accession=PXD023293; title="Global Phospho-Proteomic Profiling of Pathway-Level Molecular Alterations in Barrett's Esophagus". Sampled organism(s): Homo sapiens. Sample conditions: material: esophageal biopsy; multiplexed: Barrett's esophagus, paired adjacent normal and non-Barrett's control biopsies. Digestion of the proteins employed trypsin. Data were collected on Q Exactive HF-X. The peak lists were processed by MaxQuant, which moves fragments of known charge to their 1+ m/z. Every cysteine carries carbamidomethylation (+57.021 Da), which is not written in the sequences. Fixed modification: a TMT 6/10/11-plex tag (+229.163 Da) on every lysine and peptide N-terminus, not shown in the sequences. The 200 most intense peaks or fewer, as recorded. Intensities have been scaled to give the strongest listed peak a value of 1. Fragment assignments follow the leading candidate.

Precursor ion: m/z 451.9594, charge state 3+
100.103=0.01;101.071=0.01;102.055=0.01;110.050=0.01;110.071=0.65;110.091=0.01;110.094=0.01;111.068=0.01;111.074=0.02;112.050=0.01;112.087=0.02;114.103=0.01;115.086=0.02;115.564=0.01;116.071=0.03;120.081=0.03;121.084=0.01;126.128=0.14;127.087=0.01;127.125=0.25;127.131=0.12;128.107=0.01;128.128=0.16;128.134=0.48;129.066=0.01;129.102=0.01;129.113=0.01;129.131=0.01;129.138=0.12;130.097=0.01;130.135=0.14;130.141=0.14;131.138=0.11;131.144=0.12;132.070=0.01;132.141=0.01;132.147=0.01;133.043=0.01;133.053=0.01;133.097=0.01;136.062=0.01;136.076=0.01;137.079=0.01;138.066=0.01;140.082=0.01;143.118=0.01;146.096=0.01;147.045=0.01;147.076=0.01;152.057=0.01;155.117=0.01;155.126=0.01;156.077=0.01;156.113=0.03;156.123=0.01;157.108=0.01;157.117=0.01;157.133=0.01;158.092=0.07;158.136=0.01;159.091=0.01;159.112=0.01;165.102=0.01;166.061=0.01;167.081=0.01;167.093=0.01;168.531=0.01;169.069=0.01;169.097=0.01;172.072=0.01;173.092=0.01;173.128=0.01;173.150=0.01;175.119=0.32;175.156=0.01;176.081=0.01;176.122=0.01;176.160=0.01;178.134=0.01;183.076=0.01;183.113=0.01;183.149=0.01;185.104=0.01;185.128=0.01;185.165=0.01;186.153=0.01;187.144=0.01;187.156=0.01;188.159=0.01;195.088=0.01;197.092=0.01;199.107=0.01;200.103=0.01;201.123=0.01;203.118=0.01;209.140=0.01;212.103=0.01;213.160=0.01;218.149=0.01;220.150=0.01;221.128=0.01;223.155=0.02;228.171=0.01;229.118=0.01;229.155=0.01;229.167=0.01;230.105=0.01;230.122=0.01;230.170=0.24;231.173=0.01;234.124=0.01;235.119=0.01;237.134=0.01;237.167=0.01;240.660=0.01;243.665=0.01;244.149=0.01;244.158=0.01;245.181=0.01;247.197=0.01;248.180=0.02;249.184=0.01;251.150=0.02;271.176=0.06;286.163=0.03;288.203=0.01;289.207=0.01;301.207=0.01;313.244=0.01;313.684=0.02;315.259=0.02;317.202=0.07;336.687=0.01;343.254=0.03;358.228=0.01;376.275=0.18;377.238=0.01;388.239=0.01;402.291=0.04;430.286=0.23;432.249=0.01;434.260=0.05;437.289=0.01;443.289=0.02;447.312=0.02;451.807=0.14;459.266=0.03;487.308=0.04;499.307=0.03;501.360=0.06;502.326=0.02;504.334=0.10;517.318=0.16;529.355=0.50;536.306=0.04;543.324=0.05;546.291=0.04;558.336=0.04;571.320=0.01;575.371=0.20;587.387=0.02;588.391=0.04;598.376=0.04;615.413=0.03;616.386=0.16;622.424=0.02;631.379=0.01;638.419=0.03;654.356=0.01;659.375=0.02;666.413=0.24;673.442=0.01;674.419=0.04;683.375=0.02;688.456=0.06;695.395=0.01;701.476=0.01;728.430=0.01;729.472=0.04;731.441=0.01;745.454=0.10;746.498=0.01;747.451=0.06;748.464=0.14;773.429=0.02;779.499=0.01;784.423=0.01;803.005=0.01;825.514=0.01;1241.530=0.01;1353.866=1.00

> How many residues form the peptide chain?
8 amino acid residues.

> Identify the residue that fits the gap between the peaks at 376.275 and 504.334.
For a gap of 128.059, the match is glutamine (Q), with residue mass 128.059.

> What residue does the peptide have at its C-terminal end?
K (lysine).

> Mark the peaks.
imm(Q) (101.071); imm(H) (110.071); reporter (126.128); reporter (127.125); reporter (127.131); reporter (128.128); reporter (128.134); reporter (129.131); reporter (129.138); reporter (130.135); reporter (130.141); reporter (131.138); reporter (131.144); reporter isotope (132.141); reporter isotope (132.147); int LA-CO (157.133); int LA-CO isotope (158.136); int LA (185.128); int LV-CO (185.165); int AQ (200.103); int VH-CO (209.140); int LV (213.160); int HL-CO (223.155); tag ion (230.170); tag ion isotope (231.173); int VH (237.134); y2-NH3++ (244.158); int HL (251.150); a1 (289.207); b1 (317.202); y1 (376.275); a2 (402.291); b2 (430.286); y2-NH3 (487.308); a3 (501.360); y2 (504.334); b3 (529.355); y3 (575.371); a4 (638.419); b4 (666.413); y4 (688.456); b5 (779.499); y5 (825.514); prec (1353.866)

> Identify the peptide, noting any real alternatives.
SLVHLAQK, firm

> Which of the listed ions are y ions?
y1, y2, y3, y4 and y5.

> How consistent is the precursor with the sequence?
Expected m/z 451.9588; deviation +1.3 ppm.

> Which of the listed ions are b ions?
b1, b2, b3, b4 and b5.